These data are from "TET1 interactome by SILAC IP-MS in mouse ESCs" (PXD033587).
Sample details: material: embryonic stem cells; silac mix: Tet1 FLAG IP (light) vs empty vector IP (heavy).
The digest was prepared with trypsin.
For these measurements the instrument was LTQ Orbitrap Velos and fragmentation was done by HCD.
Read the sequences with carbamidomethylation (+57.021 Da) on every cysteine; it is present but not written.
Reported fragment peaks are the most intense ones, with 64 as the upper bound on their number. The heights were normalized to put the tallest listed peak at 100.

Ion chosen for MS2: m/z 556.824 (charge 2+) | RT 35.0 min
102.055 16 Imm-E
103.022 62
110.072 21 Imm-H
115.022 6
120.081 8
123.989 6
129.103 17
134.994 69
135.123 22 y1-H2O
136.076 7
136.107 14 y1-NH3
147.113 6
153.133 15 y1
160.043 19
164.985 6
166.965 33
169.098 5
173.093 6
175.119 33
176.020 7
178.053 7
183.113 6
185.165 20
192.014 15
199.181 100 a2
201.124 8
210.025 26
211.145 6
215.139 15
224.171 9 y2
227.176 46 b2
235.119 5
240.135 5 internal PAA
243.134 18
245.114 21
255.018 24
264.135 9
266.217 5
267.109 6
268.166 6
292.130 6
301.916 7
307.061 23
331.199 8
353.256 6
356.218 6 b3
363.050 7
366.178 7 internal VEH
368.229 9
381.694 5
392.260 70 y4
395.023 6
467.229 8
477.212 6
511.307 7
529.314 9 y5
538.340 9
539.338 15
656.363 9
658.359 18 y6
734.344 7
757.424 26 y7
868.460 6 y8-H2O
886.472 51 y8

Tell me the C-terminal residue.
K = lysine.

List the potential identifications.
LLEVEHPAAK(+6) (0.99)

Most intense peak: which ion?
m/z 199.181, ion a2, the first 2 residues (LL), charge 1+, minus CO.

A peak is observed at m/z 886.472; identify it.
m/z 886.472 is y8: the last 8 residues (EVEHPAAK), charge 1+.

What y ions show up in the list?
y1, y2, y4, y5, y6, y7 and y8.

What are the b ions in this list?
b2 and b3.